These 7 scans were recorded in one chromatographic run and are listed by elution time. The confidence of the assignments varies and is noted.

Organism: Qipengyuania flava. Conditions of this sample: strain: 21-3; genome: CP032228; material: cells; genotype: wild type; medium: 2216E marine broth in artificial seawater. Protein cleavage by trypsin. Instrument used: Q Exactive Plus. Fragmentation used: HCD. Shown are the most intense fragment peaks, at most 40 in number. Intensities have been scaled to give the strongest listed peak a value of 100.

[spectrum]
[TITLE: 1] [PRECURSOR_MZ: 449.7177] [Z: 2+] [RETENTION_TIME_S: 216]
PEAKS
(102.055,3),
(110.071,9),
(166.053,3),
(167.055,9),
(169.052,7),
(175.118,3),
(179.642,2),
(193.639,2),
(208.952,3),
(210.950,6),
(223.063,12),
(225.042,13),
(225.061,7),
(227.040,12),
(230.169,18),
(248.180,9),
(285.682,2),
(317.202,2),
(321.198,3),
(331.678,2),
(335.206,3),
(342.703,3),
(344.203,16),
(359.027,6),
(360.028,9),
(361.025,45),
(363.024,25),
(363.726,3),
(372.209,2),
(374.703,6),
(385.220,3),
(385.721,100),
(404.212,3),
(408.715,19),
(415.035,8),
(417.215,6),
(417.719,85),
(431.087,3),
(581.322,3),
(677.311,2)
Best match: no peptide assigned

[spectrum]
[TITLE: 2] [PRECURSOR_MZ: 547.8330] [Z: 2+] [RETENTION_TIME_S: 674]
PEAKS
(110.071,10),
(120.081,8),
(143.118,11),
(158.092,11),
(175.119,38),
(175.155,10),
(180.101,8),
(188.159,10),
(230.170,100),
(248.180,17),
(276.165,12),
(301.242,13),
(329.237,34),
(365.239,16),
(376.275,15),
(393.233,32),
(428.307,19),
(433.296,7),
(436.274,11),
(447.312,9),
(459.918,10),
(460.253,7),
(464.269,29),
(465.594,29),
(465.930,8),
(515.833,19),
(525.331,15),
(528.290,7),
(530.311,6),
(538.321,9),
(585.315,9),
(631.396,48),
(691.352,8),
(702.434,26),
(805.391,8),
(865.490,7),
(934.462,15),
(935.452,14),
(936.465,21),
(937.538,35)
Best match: [TMT6plex]-VVFLMTR
Assignment confidence: 40%
Alternative assignments: none of these, 60%
Peak annotations:
120.081 → F immonium
158.092 → y(1)-NH3
175.119 → y(1)
230.170 → whole tag
276.165 → y(2)
301.242 → a(1)
329.237 → b(1)
428.307 → b(2)

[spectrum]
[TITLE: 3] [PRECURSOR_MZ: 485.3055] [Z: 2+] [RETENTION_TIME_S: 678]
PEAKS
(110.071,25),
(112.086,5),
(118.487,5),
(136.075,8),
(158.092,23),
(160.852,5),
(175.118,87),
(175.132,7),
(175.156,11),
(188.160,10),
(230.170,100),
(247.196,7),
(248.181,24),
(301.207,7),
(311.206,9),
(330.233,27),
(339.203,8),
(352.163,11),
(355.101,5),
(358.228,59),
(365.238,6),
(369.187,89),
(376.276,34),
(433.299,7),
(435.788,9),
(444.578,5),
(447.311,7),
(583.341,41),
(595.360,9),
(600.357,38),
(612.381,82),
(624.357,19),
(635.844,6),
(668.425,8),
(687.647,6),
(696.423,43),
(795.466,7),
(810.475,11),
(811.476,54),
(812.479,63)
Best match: [TMT6plex]-QPAGLVR
Assignment confidence: 60%
Alternative assignments: none of these, 40%
Peak annotations:
112.086 → R-NH3 immonium
158.092 → y(1)-NH3
175.118 → y(1)
230.170 → whole tag
330.233 → a(1)
339.203 → internal PAGL
358.228 → b(1)
583.341 → b(4)
595.360 → y(6)-NH3
612.381 → y(6)
668.425 → a(5)
696.423 → b(5)

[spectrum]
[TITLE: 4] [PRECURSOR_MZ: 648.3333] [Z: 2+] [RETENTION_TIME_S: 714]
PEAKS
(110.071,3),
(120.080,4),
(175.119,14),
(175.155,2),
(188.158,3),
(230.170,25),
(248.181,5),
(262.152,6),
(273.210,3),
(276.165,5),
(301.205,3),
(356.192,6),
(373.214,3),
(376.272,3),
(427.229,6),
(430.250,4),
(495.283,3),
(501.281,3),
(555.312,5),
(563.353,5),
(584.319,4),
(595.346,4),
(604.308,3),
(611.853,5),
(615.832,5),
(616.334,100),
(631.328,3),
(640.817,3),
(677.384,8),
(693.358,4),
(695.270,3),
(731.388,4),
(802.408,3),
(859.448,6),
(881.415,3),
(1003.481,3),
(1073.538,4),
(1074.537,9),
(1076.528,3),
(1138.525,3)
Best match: [TMT6plex]-AEAM[Oxidation]FQPTR
Assignment confidence: 80%
Alternative assignments: none of these, 20%
Peak annotations:
120.080 → F immonium
175.119 → y(1)
230.170 → whole tag
273.210 → a(1)
276.165 → y(2)
301.205 → b(1)
356.192 → y(3)-NH3
373.214 → y(3)
430.250 → b(2)
501.281 → b(3)
584.319 → b(4)-CH4SO
616.334 → parent-CH4SO^2+
631.328 → y(5)-NH3
731.388 → b(5)-CH4SO
859.448 → b(6)-CH4SO
1003.481 → b(7)-NH3

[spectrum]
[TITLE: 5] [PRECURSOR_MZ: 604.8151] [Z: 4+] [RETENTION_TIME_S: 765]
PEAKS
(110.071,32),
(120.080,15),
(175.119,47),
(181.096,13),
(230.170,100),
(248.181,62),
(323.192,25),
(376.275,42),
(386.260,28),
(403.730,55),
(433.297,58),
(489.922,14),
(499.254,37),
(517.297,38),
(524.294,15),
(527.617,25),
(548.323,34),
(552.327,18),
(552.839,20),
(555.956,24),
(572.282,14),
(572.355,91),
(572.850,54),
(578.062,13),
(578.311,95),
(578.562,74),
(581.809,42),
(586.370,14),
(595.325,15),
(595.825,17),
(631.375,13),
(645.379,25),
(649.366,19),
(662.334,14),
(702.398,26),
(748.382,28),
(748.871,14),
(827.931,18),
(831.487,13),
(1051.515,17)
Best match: unassigned

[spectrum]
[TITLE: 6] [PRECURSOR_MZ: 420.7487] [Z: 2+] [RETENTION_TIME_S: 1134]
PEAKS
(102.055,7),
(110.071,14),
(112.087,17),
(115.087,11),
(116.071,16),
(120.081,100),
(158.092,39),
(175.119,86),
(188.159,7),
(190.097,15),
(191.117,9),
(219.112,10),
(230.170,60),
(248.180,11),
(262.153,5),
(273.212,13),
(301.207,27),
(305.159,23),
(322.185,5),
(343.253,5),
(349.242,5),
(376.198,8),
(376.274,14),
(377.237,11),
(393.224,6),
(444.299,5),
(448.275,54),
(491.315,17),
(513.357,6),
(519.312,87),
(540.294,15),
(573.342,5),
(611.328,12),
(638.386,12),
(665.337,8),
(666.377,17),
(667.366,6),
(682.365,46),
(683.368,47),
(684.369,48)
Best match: no peptide assigned

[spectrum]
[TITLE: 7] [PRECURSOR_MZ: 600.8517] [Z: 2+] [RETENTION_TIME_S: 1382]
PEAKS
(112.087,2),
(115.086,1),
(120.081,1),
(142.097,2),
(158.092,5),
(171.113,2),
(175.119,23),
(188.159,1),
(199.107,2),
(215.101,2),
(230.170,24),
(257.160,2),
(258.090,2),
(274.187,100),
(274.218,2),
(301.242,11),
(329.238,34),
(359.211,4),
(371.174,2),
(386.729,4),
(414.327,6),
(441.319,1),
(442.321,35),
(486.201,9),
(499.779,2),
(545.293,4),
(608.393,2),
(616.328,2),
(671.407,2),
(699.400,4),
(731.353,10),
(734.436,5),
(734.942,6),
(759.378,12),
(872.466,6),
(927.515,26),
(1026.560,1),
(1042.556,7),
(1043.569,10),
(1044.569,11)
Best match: [TMT6plex]-VIPC[Carbamidomethyl]LDVR
Assignment confidence: 80%
Alternative assignments: none of these, 20%
Peak annotations:
112.087 → R-NH3 immonium
158.092 → y(1)-NH3
175.119 → y(1)
215.101 → internal DV
230.170 → whole tag
257.160 → y(2)-NH3
258.090 → internal PC[Carbamidomethyl]
274.187 → y(2)
301.242 → a(1)
329.238 → b(1)
371.174 → internal IPC[Carbamidomethyl]
414.327 → a(2)
442.321 → b(2)
486.201 → internal PC[Carbamidomethyl]LD
671.407 → a(4)
699.400 → b(4)
759.378 → y(6)
872.466 → y(7)
927.515 → b(6)